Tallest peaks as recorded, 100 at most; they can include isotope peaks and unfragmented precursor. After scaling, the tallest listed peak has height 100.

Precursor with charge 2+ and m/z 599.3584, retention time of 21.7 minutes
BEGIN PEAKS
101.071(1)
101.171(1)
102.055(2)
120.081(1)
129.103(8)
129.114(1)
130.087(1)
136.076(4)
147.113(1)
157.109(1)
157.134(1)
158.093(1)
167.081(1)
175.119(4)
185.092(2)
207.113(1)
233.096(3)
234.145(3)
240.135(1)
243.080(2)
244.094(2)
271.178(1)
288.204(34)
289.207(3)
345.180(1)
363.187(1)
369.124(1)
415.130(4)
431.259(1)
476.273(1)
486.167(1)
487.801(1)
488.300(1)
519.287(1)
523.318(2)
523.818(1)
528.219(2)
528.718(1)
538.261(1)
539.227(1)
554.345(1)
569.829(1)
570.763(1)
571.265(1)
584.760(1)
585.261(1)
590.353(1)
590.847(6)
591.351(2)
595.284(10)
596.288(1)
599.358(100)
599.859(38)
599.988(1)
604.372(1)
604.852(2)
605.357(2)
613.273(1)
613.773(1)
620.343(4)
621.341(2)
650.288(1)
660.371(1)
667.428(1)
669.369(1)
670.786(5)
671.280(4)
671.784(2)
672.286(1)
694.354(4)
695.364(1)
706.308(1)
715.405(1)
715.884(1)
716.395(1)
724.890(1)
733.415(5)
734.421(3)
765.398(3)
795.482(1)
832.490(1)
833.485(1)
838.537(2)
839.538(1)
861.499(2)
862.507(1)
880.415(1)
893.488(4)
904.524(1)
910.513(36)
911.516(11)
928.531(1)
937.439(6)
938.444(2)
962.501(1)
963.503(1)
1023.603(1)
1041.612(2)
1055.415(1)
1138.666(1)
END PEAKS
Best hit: RLVNALQDIR (prob. 99%)
Chemical formula: C51H92N18O15
Share of listed intensity explained: 65%
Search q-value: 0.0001
From protein: DNA-directed RNA polymerase subunit Rpo1N (rpoA1, Q6LXI8)
Location: 830-839
Taxon: Methanococcus maripaludis
Residues the ladder does not order: V3-N4
Peak labels:
* 175.119 = y1
* 288.204 = y2
* 715.405 = y6
* 928.531 = y8
* 1041.612 = y9
* 554.345 = b5
* 667.428 = b6
* 795.482 = b7
* 910.513 = b8
* 1023.603 = b9
* 157.109 = y1-H2O
* 158.093 = y1-NH3
* 271.178 = y2-NH3
* 893.488 = b8-NH3
* 129.114 = a1
* 590.353 = p-H2O^2
* 590.847 = p-NH3^2
* 599.358 = p^2
* 244.094 = internal QD
* 101.071 = Q immonium
* 289.207 = y2 iso1
* 591.351 = p-NH3^2 iso1
* 599.859 = p^2 iso1
* 911.516 = b8 iso1
Looks chimeric with: GAKLEGFSTAVITTKDR, 3+, precursor 598.67. Ions: y4 519.287, y5 620.343, y7 832.490, b10 962.501

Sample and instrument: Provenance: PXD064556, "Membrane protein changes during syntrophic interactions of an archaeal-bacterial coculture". Species listed for the study: Nitratidesulfovibrio vulgaris str. Hildenborough and Methanococcus maripaludis S2. Digestion: trypsin. Mass spectrometer: Orbitrap Exploris 480. Fragmentation method: HCD.